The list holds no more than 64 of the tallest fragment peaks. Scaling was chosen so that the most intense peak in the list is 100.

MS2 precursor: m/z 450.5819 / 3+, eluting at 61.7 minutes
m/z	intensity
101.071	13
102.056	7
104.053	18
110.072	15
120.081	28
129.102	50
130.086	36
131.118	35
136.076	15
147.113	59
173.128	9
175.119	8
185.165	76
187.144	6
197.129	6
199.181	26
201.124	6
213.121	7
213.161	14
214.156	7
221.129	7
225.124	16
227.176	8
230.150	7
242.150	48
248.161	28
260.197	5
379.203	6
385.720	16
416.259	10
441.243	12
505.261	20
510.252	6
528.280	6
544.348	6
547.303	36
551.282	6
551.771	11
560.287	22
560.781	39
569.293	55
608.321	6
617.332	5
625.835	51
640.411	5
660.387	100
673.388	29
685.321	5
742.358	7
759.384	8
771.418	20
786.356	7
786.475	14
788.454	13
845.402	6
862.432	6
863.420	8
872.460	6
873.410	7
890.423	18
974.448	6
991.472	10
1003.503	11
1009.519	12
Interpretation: VLQTLREMMTK (99%)
Chemical formula: C57H104N16O17S2
Intensity explained: 44%
Cleavages seen: 6 of 10
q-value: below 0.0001
Organism: Mus musculus
Neutral mass: 1348.724 Da
Order taken from the database: T4-M8
Peak identities: [(147.113, "y1"), (248.161, "y2"), (379.203, "y3"), (1009.519, "y8"), (505.261, "y8(2+)"), (569.293, "y9(2+)"), (625.835, "y10(2+)"), (213.161, "b2"), (129.102, "y1-H2O"), (130.086, "y1-NH3"), (230.150, "y2-H2O"), (560.287, "y9-H2O(2+)"), (560.781, "y9-NH3(2+)"), (185.165, "a2"), (101.071, "Imm-Q"), (102.056, "Imm-E"), (104.053, "Imm-M")]

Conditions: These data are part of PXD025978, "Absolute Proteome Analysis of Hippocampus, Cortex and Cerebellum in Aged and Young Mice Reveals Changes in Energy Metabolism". Sample organism: Mus musculus. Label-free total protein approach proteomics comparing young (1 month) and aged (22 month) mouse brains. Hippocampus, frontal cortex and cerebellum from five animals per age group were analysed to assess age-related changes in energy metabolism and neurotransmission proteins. Sample details: strain: C57BL/10J; extract: SDS lysate, MED FASP LysC and trypsin digest. The peptides result from digestion with trypsin. Instrument and fragmentation method: Q Exactive HF, HCD.